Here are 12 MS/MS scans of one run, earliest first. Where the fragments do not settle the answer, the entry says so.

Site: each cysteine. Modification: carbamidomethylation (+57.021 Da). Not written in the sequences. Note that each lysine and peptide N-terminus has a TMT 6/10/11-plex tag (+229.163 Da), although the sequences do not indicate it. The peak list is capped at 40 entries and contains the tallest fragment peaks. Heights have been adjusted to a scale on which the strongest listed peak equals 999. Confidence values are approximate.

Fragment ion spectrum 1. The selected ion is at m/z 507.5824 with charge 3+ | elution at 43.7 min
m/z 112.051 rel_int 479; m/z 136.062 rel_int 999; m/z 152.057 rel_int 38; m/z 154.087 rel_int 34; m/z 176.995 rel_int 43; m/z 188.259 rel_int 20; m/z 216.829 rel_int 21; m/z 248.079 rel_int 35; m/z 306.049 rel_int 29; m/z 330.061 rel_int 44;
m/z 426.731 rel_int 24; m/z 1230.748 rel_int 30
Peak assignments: b5 2+ (426.731)
Interpretation: S[Phospho]LRSVNGS[Phospho]RR
Probability correct: 30%
Other possibilities: SLRS[Phospho]VNGS[Phospho]RR, probability 15%
These differ only in where the modification sits.

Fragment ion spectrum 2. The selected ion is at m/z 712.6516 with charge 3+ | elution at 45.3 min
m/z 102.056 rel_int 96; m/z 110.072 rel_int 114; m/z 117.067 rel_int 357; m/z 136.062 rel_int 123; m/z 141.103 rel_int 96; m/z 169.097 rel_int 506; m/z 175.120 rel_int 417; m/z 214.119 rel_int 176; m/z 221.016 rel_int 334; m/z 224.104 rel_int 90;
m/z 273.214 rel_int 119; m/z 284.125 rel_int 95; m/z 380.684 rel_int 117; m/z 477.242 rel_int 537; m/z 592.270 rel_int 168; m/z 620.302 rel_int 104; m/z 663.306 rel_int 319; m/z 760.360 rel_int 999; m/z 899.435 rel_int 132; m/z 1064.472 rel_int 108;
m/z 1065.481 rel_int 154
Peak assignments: none made
Interpretation: no confident match

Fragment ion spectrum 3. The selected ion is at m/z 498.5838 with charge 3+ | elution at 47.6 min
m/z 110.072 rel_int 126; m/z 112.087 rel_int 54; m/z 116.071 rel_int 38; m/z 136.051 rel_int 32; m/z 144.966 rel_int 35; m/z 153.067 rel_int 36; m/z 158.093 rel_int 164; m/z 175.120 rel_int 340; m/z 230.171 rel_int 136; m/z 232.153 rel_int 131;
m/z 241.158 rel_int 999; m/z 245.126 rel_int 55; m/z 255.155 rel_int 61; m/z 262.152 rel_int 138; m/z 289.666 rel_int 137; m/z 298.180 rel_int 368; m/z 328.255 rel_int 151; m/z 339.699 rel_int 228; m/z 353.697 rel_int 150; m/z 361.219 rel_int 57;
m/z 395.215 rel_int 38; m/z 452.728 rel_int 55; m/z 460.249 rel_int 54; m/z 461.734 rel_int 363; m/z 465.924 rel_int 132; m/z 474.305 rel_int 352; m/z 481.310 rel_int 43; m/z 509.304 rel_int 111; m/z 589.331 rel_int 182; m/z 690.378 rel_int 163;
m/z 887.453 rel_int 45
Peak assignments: none made
Interpretation: unassigned

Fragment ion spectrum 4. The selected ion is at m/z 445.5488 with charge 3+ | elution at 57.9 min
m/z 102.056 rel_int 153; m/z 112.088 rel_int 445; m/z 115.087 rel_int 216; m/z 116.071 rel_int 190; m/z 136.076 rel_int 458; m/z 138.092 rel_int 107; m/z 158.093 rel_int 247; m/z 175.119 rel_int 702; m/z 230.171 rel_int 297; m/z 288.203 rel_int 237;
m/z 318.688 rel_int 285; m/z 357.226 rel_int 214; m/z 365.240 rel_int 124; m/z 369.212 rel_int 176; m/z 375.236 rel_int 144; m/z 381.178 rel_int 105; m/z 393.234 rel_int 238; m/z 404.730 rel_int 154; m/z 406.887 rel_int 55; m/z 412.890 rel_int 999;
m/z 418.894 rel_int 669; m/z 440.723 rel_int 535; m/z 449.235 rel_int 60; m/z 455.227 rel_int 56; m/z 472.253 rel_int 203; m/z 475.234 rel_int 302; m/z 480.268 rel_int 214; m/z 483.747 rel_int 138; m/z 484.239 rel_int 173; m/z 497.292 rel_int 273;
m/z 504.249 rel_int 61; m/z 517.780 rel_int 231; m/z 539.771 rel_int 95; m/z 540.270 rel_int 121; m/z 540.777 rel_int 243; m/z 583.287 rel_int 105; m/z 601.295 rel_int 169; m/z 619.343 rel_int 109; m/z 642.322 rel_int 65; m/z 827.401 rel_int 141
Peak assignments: y1 (175.119), y2 (288.203), b1 (393.234), b2 (480.268), b3 2+ (318.688), b5 2+ (440.723), y1-NH3 (158.093), y3-H3PO4 (357.226), y4-H3PO4 (472.253), y5-H3PO4 (601.295), b3-NH3 (619.343), b6-H3PO4 2+ (475.234), a1 (365.240), precursor-H3PO4 3+ (412.890), E immonium (102.056), R-NH3 immonium (112.088), Y immonium (136.076), cleaved tag (230.171)
Interpretation: YSREDS[Phospho]IR
Probability correct: 98%
Other possibilities: none in contention
Intensity explained: 62%; Protein's organism: Mus musculus

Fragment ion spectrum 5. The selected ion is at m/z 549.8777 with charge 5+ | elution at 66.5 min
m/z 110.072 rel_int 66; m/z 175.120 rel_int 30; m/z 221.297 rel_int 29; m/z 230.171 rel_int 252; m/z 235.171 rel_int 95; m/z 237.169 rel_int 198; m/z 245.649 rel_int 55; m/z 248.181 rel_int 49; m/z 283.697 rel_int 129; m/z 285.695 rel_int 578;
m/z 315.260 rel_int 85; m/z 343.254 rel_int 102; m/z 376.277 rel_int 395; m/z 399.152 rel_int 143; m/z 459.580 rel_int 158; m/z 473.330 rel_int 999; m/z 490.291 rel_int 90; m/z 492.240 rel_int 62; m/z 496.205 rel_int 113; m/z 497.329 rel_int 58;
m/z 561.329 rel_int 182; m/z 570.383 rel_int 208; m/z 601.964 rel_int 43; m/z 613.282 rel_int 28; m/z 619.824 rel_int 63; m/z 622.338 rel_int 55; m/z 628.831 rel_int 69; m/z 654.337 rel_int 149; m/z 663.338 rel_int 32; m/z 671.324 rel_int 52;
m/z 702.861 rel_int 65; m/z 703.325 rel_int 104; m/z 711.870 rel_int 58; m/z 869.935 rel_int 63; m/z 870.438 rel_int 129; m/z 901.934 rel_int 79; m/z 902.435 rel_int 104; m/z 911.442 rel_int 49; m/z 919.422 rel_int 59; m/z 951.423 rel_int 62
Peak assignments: none made
Interpretation: no reliable match

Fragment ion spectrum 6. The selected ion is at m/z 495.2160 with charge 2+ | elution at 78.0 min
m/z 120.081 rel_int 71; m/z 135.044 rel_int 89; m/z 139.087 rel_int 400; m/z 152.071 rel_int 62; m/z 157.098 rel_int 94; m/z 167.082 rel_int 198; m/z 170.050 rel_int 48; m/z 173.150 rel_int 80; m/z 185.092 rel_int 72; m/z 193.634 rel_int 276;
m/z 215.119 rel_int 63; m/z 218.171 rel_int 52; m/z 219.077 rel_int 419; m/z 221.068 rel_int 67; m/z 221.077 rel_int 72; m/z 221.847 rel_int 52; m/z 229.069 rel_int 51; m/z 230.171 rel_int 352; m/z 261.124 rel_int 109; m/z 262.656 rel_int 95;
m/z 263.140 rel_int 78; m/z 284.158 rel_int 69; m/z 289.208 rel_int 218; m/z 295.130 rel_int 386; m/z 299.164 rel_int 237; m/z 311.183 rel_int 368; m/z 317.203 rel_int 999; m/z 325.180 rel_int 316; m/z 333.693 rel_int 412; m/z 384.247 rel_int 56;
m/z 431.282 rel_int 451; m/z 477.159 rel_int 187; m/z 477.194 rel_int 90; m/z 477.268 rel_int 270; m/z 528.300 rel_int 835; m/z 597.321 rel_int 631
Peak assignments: none made
Interpretation: no peptide assigned

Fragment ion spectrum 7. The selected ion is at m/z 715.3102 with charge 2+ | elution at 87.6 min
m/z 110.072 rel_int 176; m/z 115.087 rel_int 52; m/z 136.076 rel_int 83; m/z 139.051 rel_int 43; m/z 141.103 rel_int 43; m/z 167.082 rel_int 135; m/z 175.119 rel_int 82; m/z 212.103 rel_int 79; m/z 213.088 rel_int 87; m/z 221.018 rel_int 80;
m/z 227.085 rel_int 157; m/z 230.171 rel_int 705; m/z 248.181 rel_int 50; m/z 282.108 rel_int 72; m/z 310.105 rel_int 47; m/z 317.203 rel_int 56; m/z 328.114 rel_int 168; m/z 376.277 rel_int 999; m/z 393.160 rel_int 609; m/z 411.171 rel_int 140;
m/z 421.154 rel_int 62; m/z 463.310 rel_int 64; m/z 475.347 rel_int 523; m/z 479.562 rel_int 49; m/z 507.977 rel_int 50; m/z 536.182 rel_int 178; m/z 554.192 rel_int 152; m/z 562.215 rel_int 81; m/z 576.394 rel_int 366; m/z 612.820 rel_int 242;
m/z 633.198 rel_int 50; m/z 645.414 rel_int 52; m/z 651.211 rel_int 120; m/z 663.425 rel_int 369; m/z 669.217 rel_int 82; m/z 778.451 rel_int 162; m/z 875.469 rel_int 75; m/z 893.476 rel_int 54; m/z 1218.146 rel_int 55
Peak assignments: none made
Interpretation: unassigned

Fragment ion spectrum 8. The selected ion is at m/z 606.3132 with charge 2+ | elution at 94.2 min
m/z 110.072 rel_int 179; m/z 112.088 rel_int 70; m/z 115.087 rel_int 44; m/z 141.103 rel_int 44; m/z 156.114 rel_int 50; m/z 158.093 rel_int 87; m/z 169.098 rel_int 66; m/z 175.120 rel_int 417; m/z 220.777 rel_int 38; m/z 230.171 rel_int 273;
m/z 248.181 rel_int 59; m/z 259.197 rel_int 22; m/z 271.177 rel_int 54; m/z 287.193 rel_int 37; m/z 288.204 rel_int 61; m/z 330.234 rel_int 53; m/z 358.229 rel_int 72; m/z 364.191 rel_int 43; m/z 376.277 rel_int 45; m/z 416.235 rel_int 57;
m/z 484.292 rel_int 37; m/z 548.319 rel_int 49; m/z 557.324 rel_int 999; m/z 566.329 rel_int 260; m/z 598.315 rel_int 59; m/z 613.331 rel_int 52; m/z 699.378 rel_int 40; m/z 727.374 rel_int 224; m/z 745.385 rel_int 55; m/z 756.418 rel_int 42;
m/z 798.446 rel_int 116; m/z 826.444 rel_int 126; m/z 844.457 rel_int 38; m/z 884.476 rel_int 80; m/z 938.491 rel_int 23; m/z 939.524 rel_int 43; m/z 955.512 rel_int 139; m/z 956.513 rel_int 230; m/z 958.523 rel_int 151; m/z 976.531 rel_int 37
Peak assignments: y1 (175.120), y2 (288.204), b1 (287.193), b2 (358.229), y1-NH3 (158.093), y2-NH3 (271.177), y4-NH3 (484.292), y6-H3PO4 (756.418), b4-H3PO4 (613.331), b5-H3PO4 (727.374), b6-H3PO4 (826.444), b7-H3PO4 (939.524), a1 (259.197), a2 (330.234), precursor-H3PO4 2+ (557.324), R-NH3 immonium (112.088), cleaved tag (230.171)
Interpretation: GAWS[Phospho]NVLR
Probability correct: 95%
Other possibilities: none in contention
Intensity explained: 58%

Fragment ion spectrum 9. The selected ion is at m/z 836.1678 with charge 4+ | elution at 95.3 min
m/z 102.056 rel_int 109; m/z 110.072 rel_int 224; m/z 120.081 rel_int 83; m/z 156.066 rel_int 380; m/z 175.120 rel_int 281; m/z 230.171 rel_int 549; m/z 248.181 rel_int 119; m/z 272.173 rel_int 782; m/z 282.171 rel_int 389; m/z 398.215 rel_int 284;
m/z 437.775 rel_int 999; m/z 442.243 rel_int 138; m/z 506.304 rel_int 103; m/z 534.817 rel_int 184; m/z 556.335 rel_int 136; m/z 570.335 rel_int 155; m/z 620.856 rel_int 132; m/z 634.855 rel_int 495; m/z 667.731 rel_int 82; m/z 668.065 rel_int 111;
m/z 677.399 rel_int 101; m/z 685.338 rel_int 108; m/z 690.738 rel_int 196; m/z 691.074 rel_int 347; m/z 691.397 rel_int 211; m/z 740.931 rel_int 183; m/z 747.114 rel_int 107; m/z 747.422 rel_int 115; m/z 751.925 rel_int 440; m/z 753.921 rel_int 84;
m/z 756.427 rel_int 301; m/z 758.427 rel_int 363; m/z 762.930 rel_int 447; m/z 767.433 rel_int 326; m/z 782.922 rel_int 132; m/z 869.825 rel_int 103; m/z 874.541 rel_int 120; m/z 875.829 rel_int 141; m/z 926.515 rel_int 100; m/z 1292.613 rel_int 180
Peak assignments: none made
Interpretation: no reliable match

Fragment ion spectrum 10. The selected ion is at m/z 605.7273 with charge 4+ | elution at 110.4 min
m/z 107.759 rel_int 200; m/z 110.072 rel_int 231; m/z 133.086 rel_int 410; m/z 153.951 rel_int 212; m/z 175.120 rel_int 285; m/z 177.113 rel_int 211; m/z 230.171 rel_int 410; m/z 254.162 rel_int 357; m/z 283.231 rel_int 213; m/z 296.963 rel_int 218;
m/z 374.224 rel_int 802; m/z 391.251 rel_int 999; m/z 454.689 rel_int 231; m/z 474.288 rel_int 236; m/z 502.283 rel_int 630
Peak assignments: none made
Interpretation: unidentified

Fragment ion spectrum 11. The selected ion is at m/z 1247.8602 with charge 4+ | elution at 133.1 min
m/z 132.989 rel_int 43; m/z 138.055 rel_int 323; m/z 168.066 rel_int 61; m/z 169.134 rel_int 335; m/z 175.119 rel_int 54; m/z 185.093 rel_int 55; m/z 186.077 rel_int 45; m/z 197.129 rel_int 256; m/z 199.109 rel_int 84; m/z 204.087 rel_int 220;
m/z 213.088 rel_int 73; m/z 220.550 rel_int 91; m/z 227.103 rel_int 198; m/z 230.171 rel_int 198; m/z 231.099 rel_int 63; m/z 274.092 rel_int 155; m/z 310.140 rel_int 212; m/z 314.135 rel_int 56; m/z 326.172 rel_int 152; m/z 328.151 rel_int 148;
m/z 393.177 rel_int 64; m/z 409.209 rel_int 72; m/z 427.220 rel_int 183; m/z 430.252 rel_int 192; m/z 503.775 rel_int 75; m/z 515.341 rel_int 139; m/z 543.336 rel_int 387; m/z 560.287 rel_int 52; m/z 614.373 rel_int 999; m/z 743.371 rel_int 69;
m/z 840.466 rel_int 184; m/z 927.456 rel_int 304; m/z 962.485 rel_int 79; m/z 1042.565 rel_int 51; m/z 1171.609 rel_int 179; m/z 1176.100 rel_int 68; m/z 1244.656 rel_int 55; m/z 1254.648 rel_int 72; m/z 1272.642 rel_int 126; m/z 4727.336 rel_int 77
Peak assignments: none made
Interpretation: not identified

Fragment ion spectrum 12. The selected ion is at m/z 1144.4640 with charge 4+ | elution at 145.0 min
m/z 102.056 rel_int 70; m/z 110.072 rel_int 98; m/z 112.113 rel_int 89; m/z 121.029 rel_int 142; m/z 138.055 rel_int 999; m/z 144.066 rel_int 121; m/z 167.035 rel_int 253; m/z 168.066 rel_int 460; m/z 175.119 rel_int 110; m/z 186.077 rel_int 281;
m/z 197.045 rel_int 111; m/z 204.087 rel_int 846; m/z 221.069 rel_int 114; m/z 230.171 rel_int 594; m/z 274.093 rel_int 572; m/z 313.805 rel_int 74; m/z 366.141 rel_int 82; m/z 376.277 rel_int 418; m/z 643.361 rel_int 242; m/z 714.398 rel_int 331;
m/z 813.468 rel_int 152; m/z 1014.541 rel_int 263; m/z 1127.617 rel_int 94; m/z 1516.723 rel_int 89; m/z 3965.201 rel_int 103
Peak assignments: none made
Interpretation: no confident match

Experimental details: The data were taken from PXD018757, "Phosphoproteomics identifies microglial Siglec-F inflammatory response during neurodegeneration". Origin (species): Mus musculus. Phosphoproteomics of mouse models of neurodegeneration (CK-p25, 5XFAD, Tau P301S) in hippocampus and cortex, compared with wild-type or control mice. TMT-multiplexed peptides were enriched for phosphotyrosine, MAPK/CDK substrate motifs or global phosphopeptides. Conditions of this sample: method: TMT labelled, phosphopeptide enrichment, LC-MS/MS. Proteins were digested with trypsin. The fragments were produced by HCD.